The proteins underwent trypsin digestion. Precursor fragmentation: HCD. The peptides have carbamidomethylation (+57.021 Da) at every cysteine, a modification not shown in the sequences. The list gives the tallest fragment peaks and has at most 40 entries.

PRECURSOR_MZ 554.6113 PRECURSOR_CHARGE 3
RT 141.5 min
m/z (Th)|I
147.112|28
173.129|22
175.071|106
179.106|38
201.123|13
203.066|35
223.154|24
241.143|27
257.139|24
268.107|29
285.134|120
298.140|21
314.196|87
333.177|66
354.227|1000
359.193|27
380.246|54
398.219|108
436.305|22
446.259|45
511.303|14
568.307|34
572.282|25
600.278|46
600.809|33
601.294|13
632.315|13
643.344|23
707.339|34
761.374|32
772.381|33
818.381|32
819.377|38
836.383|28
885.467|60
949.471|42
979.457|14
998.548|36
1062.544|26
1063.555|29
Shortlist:
1. DSIFHILENM(ox)LGEK (99%)
Modifications: oxidation on M10
Elemental formula: C73H116N18O24S
Backbone bonds with an ion: 8 of 13
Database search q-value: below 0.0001
Residues whose order the peaks leave open: D1-S2, I3-H5, N9-M10, G12-E13
Identified fragments: 147.11 [y1] | 333.18 [y3] | 446.26 [y4] | 707.34 [y6] | 836.38 [y7] | 949.47 [y8] | 1062.54 [y9] | 203.07 [b2] | 600.28 [b5] | 643.34 [y6-CH4SO] | 772.38 [y7-CH4SO] | 818.38 [y7-H2O] | 885.47 [y8-CH4SO] | 998.55 [y9-CH4SO] | 298.14 [b3-H2O] | 175.07 [a2] | 572.28 [a5] | 398.22 [internal-IFH] | 511.30 [internal-IFHI] | 1063.56 [y9 iso1]